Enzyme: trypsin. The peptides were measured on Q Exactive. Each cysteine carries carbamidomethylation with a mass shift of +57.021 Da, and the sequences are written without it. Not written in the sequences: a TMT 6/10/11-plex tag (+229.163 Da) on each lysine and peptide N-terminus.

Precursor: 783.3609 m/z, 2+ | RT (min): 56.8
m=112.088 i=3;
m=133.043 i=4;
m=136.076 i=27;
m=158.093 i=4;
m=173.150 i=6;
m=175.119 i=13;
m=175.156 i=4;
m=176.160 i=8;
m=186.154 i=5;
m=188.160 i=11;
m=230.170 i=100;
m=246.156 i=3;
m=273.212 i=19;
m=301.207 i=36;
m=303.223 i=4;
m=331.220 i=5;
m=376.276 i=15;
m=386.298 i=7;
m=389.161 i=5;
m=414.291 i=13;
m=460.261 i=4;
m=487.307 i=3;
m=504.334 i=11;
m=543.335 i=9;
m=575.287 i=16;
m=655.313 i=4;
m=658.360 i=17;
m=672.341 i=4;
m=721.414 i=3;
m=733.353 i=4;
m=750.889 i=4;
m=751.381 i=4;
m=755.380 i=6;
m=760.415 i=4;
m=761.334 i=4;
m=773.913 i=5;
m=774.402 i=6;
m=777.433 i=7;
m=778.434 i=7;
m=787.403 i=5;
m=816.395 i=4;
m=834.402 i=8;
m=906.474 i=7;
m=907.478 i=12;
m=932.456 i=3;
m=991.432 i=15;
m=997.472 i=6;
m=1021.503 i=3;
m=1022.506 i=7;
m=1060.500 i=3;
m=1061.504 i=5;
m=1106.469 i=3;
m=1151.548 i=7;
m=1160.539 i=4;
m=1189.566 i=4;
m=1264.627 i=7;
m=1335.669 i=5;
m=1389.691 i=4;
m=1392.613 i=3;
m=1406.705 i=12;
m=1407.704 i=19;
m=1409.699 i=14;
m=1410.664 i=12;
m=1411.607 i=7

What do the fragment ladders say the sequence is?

Neutral precursor mass: 1564.707 Da, from m/z 783.3609 at charge 2+.

The y ions, taken from the C-terminus, build up from water plus a proton (19.018):
y1 175.119: +156.101 = R
y2 246.156: +71.037 = A
y 991.432: +745.276 = a gap, left open
y 1106.469: +115.037 = D
Gap from the last y ion to MH+: 459.25 = a gap (could be E + T, after taking off the terminal +229.16, in either order)

b ladder as read from the N-terminus, with a proton (1.007) as the base:
b1 331.220: +330.213 = T with the terminal +229.16
b2 460.261: +129.041 = E
b3 575.287: +115.026 = D
b5 733.353: +158.066 = a gap (could be A + S, or G + T, in either order)
b6 834.402: +101.049 = T
b7 997.472: +163.070 = Y
b8 1160.539: +163.067 = Y
Between the last b ion and the whole peptide (MH+ - H2O): 387.16 = a gap, left open

The complement of y 246.156 lies 160.03 from b 1160.539: C(+57.02)

From these steps alone: TED{158.066}TYYCAR.

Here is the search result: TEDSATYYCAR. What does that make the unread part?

SA weighs 158.069, for the gap of 158.066.
Peptide mass: 1564.703 Da (calculated).

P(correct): 99%
Fragment assignments:
ion	m/z
immonium R-NH3	112.09
immonium C(cam)	133.04
immonium Y	136.08
y1-NH3	158.09
y1	175.12
whole tag	230.17
y2	246.16
a1	303.22
b1	331.22
y3-NH3	389.16
b2	460.26
b3	575.29
b5	733.35
b6-H2O	816.40
b6	834.40
y8	991.43
b7	997.47
y9	1106.47
b8	1160.54
Looks chimeric with: AIEDEGSEQK, 2+, precursor 782.42. Ions: y1 376.28, b2 414.29, y2 504.33, b3 543.34, b4 658.36, y5 777.43, b5 787.40, y6 906.47, y7 1021.50, b8 1060.50